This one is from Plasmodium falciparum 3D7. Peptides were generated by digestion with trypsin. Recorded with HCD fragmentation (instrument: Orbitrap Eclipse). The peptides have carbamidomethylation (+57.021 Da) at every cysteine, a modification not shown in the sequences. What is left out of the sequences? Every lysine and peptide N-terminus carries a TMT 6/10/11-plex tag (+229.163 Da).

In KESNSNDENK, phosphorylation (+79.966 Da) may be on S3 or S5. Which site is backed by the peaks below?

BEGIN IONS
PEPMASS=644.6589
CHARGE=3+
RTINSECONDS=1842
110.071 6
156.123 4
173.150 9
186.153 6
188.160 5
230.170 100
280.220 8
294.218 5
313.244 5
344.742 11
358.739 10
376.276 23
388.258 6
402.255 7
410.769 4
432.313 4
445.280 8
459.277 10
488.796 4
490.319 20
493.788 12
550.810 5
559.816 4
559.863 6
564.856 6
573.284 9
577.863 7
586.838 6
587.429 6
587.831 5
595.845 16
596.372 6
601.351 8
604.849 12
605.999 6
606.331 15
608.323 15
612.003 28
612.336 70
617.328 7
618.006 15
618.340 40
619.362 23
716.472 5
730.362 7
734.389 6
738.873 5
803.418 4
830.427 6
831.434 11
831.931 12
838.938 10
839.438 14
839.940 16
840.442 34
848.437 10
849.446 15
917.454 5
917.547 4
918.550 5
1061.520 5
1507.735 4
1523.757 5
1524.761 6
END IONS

The ion evidence from b3(2+) at 402.255, b4(2+) at 459.277 and b4 at 917.547 matches a modified S5 and not a modification on S3. The position is S5, as in KESNS[Phospho]NDENK.

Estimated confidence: 99%
Ions assigned: cleaved tag = 230.17 | b1(2+) = 294.22 | b2(2+) = 358.74 | y1 = 376.28 | b3(2+) = 402.26 | b4(2+) = 459.28 | y2 = 490.32 | b5-H3PO4(2+) = 493.79 | b6-H3PO4(2+) = 550.81 | b1 = 587.43 | y3-H2O = 601.35 | b7-H3PO4(2+) = 608.32 | precursor-H3PO4(3+) = 612.00 | y3 = 619.36 | b2 = 716.47 | y4 = 734.39 | y5-H2O = 830.43 | y5 = 848.44 | y6-H3PO4 = 917.45 | b4 = 917.55 | b4+i = 918.55